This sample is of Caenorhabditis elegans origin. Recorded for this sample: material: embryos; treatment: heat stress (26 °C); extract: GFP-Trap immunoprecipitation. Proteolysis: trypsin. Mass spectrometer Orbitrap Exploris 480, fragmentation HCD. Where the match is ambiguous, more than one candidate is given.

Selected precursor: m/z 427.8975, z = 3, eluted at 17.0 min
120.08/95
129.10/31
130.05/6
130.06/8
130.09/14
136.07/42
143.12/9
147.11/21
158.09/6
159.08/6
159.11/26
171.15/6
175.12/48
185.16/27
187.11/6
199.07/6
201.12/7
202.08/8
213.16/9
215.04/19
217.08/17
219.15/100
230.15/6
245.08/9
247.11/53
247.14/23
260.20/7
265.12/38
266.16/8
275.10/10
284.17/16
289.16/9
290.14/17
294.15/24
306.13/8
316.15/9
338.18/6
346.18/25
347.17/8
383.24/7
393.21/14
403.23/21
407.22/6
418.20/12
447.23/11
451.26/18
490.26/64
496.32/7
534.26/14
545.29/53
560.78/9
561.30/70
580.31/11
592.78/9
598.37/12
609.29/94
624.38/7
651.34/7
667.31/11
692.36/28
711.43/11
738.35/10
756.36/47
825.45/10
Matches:
* LVDENSQIVHK | probable, 90%
Modified residues: none
Theoretical neutral mass: 1280.6725 Da
Mass error: -1.4 ppm
Matched intensity: 12%
Backbone bonds with an ion: 8 of 10
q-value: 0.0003
Source protein: HOOK domain-containing protein (C17E4.20, H2FLI6)
Protein positions: 320-330
Protein's organism: Caenorhabditis elegans
Residues whose order the peaks leave open: L1-V2, D3-E4
Fragment ions:
* 129.10 = y1-H2O
* 185.16 = a2
* 147.11 = y1
* 284.17 = y2
* 130.09 = y1-NH3
* 711.43 = y6
* 825.45 = y7
* 213.16 = b2
* 266.16 = y2-H2O
* 624.38 = y5
* 383.24 = y3
* 496.32 = y4